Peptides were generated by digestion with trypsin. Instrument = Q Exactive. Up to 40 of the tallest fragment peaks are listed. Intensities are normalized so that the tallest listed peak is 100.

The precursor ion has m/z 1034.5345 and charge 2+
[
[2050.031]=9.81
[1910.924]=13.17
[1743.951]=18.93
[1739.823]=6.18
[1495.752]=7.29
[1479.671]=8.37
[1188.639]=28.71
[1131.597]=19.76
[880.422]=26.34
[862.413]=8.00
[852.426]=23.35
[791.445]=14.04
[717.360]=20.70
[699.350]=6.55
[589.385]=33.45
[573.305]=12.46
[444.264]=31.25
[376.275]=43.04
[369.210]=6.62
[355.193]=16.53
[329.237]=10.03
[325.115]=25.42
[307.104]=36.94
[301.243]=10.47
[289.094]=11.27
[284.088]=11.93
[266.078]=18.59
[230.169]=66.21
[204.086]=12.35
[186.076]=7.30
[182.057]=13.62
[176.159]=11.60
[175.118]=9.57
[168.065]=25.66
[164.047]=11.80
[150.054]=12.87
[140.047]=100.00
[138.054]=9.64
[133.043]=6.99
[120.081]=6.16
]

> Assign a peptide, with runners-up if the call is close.
#1 [+229.1629]-VDEGSYPNSVSDNVK[+229.1629]	confident

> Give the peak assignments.
230.17 tag ion
376.28 y1
589.39 y3
444.26 b2
1188.64 y9
880.42 b6
852.43 a6
717.36 b5
791.45 y5
573.31 b3
301.24 a1
329.24 b1
1479.67 b12
862.41 b6-H2O
1495.75 y12
699.35 b5-H2O
1739.82 y14

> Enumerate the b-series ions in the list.
b1, b2, b3, b5, b6 and b12.

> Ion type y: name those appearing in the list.
y1, y3, y5, y9, y12 and y14.

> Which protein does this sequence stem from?
Glucuronosyltransferase (NEMVEDRAFT_v1g170378, A7SGG0), residues 327 to 341.

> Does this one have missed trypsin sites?
Missed cleavages: none.